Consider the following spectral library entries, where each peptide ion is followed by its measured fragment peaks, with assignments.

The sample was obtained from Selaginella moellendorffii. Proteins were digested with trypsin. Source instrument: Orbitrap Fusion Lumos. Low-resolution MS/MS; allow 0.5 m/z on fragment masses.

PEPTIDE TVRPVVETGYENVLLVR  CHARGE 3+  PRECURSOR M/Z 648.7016
1110.76 [80],
1011.79 [117],
1005.83 [83] "y8",
939.78 [102] "b9",
892.77 [88],
886.80 [353],
885.98 [840] "b16 2+",
882.70 [82] "b8",
877.83 [157],
876.99 [357],
866.74 [86],
864.62 [118],
843.72 [152] "y7 M+1",
842.75 [327] "y7",
837.18 [205],
836.37 [560] "b15 2+",
835.38 [96],
834.37 [77],
828.24 [117],
827.34 [271] "b15-H2O 2+",
782.66 [84],
781.66 [155],
780.71 [262],
779.87 [953] "b14 2+",
771.75 [127],
770.82 [365] "b14-H2O 2+",
765.74 [101],
744.66 [89],
724.20 [184],
723.28 [999] "b13 2+",
714.68 [348],
713.75 [406] "y6",
674.17 [86],
640.56 [334],
639.61 [315],
637.74 [224],
637.02 [250],
635.92 [155],
634.67 [103] "b6-H2O",
632.78 [80],
631.66 [196],
630.68 [129],
628.72 [86],
617.63 [84],
616.67 [371] "b11 2+",
614.44 [234],
608.24 [90],
599.59 [103] "y5",
582.66 [159] "y10 2+ or y5-NH3",
566.16 [76],
564.55 [105],
563.82 [115],
562.35 [164],
556.00 [98],
552.59 [157],
551.87 [194] "b10 2+",
503.61 [105] "y8 2+",
501.49 [149] "y4 M+1",
500.54 [460] "y4",
470.52 [89] "b9 2+",
461.59 [98] "b9-H2O 2+",
388.37 [98] "y3 M+1",
387.39 [413] "y3",
274.32 [106] "y2"
P(correct): 99%

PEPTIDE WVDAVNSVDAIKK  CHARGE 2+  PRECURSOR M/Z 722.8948
1298.90 [70] "b12",
1202.91 [100],
1170.84 [71] "b11",
1160.82 [184] "y11 M+1",
1159.85 [473] "y11",
1045.98 [69] "y10 M+1",
1044.84 [126] "y10",
1031.80 [160],
1014.84 [65],
1013.80 [75],
990.88 [63],
989.74 [66],
988.77 [213],
987.75 [244],
974.91 [83] "y9 M+1",
973.82 [230] "y9",
949.76 [121],
933.27 [90],
917.64 [114],
900.16 [135],
888.75 [105],
887.65 [581],
886.68 [999],
885.71 [299],
875.75 [91] "y8 M+1",
874.74 [489] "y8",
786.22 [70],
770.56 [61],
769.58 [140],
768.61 [275],
761.59 [251],
760.64 [91] "y7",
715.11 [127],
714.29 [512] "precursor-H2O 2+",
713.30 [318],
711.46 [71],
705.59 [242],
704.63 [142],
701.32 [70],
699.77 [85],
691.87 [114],
690.64 [105],
677.52 [278],
676.45 [657],
675.47 [93],
668.50 [77] "b6-NH3",
667.61 [71] "b6-H2O",
658.58 [72],
657.65 [86],
630.26 [80] "y12 2+",
599.62 [121],
580.57 [319] "y11 2+",
579.68 [62],
574.56 [62] "y5",
571.53 [68] "b5",
560.38 [80],
559.44 [78],
558.45 [196],
540.45 [174],
472.32 [89] "b4",
459.42 [83] "y4",
457.36 [63],
286.23 [62] "b2",
258.23 [77]
P(correct): 99%